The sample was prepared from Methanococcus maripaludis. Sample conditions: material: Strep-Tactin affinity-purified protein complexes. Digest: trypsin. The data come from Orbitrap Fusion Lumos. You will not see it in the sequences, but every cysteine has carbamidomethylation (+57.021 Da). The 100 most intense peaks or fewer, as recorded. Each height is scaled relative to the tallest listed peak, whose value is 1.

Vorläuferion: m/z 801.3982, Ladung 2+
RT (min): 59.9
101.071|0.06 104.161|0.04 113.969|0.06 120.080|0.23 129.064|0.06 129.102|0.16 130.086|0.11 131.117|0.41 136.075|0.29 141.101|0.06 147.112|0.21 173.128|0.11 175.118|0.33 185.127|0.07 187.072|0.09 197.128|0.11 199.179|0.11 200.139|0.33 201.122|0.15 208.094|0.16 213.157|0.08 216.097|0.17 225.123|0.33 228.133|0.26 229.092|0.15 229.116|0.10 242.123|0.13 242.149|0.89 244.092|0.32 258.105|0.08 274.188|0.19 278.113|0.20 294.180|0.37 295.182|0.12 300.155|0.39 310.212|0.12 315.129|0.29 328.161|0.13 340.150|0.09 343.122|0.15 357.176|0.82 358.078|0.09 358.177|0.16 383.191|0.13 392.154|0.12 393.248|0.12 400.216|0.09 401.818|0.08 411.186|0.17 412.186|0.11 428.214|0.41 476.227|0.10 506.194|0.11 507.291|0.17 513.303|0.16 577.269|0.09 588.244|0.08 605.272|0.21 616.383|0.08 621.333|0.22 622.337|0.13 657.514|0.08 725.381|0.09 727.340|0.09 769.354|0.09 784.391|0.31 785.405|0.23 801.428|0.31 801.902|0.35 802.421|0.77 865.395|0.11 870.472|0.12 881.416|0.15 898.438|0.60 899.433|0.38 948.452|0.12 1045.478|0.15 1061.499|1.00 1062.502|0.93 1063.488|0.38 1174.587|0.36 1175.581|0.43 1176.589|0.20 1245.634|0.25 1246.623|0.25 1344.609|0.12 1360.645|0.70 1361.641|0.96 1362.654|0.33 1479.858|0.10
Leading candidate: LQDALYNYNNVFK (0.99)
Monoisotopic mass: 1600.7886 Da | Precursor error: -4.2 ppm | Share of listed intensity explained: 65% | Bond coverage: 11 of 12 | Residues the ladder does not order: L1-Q2
Annotation: y1 147.112; y2 294.180; y3 393.248; y4 507.291; y5 621.333; y6 784.391; y7 898.438; y8 1061.499; y9 1174.587; y10 1245.634; y11 1360.645; b2 242.149; b3 357.176; b4 428.214; y1-H2O 129.102; y1-NH3 130.086; y7-NH3 881.416; b2-NH3 225.123; b3-NH3 340.150; b4-NH3 411.186; a4 400.216; internal AL 185.127; internal DA 187.072; internal QD-CO 216.097; internal NN 229.092; internal QD 244.092; internal YN 278.113; internal DAL 300.155; internal QDA 315.129; internal NNV 328.161; internal NYN 392.154; internal NYNN 506.194; imm. Q 101.071; imm. F 120.080; imm. Y 136.075; y2 isotope 295.182; b3 isotope 358.177; y5 isotope 622.337; y7 isotope 899.433; y8 isotope 1062.502; y9 isotope 1175.581; y9 2nd isotope 1176.589; y11 isotope 1361.641; y11 2nd isotope 1362.654